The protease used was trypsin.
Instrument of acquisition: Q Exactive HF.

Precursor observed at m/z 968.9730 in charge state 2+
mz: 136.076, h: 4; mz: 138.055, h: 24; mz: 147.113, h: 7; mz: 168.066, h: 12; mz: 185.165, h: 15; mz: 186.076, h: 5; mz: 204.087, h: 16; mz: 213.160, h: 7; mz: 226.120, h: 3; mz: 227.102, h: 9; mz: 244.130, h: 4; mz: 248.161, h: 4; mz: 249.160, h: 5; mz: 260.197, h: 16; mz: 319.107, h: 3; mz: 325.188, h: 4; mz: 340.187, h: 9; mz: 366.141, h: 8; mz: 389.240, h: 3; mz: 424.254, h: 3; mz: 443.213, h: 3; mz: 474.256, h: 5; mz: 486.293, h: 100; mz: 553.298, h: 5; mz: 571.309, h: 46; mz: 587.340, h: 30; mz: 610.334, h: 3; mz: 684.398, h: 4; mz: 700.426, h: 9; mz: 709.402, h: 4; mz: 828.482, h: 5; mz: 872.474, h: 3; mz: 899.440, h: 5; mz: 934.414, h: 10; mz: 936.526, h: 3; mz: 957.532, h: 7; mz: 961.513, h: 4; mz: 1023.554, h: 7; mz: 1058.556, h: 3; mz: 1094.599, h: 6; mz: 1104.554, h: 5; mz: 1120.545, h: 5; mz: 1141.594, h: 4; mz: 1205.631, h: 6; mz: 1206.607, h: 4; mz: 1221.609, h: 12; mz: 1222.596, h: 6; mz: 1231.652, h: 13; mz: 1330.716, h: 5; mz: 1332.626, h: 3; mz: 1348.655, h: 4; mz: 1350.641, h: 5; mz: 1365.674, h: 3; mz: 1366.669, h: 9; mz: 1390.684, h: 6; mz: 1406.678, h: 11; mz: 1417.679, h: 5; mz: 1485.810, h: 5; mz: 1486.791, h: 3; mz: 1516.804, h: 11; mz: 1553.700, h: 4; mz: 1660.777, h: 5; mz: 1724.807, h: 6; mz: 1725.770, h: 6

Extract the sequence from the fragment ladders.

The neutral mass of the precursor (m/z 968.9730, 2+) is 1935.931 Da.

Series: y; read from: C-terminus; start: water plus a proton (19.018):
y1 147.113: +128.095 = K
y2 260.197: +113.084 = L/I
y3 389.240: +129.043 = E
y4 486.293: +97.053 = P
y5 587.340: +101.047 = T
y6 700.426: +113.086 = L/I
y7 828.482: +128.056 = Q
y8 957.532: +129.050 = E
y9 1120.545: +163.013 = M(+31.99)
y10 1221.609: +101.064 = T
y12 1406.678: +185.069 = a gap, perhaps A + N, or G + Q
y13 1553.700: +147.022 = M(+15.99)
Step from the final y ion to the whole peptide (MH+): 383.24 = a stretch that the mass alone does not identify

Together the steps give [383.24 Da]M(+15.99)[185.069 Da]TM(+31.99)EQLTPELK, with each open stretch written as its mass. L stands for leucine or isoleucine, which have the same mass.

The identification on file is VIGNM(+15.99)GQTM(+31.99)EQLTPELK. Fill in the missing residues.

383.24 = VIGN (calculated 383.217)
185.069 = GQ (calculated 185.080)
The whole peptide comes to 1935.928 Da, against 1935.931 measured.

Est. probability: 0.90
Fragment ions: [(147.113, "y(1)"), (185.165, "a(2)"), (213.160, "b(2)"), (227.102, "int. PE"), (260.197, "y(2)"), (319.107, "int. GNM(+15.99)"), (340.187, "int. PEL"), (389.240, "y(3)"), (486.293, "y(4)"), (587.340, "y(5)"), (700.426, "y(6)"), (828.482, "y(7)"), (957.532, "y(8)"), (1120.545, "y(9)"), (1221.609, "y(10)"), (1332.626, "y(11)-NH3"), (1406.678, "y(12)"), (1553.700, "y(13)"), (1660.777, "y(15)-CH4SO"), (1724.807, "y(15)")]